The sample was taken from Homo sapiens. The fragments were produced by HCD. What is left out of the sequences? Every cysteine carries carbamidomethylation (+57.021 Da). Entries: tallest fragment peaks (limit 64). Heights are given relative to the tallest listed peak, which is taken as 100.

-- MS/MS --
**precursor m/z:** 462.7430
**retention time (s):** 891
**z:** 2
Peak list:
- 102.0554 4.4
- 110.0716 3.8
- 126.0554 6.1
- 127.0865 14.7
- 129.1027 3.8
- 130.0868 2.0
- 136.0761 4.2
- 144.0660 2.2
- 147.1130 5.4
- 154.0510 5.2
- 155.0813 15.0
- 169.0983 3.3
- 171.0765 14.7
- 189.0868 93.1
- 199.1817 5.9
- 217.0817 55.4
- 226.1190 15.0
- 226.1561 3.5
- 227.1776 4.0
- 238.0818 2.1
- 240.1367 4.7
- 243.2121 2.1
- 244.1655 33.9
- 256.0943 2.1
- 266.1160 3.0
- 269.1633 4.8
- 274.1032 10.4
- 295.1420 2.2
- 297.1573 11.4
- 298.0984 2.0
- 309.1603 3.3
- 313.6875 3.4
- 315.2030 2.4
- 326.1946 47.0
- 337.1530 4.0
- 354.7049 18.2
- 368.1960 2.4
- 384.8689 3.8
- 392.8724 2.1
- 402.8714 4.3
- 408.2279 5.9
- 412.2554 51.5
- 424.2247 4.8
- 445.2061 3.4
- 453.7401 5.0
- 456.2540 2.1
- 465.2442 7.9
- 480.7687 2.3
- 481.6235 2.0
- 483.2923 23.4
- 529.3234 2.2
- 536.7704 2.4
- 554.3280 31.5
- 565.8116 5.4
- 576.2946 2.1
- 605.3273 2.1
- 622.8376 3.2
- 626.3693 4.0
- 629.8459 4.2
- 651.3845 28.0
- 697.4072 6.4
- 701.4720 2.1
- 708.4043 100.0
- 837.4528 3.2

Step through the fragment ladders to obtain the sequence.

Precursor neutral mass is 923.471 Da (m/z 462.7430, charge state 2+).

y ions read from the C-terminal end; the starting point is water plus a proton (19.018):
y1 147.1130: +128.0952 = K
y2 244.1655: +97.0525 = P
y3 315.2030: +71.0375 = A
y4 412.2554: +97.0524 = P
y5 483.2923: +71.0369 = A
y6 554.3280: +71.0357 = A
y7 651.3845: +97.0565 = P
y8 708.4043: +57.0198 = G
y9 837.4528: +129.0485 = E
Last y ion to MH+: 87.03 = S

Series: b; read from: N-terminus; start: a proton (1.007):
b2 217.0817: +216.0744 = a gap that could be D + T, or E + S
b3 274.1032: +57.0215 = G

Matched peptide: SEGPAAPAPK. Calculated mass: 923.471 Da.

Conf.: firm
What each peak is: {"147.1130": "y_1", "244.1655": "y_2", "315.2030": "y_3", "412.2554": "y_4", "483.2923": "y_5", "554.3280": "y_6", "651.3845": "y_7", "326.1946": "y_7^2", "708.4043": "y_8", "354.7049": "y_8^2", "837.4528": "y_9", "217.0817": "b_2", "274.1032": "b_3", "129.1027": "y_1-18", "130.0868": "y_1-17", "226.1561": "y_2-18", "256.0943": "b_3-18", "189.0868": "a_2", "453.7401": "parent-18^2", "127.0865": "internal-GP-28", "155.0813": "internal-GP", "169.0983": "internal-PA", "226.1190": "internal-GPA", "297.1573": "internal-GPAA", "102.0554": "imm E"}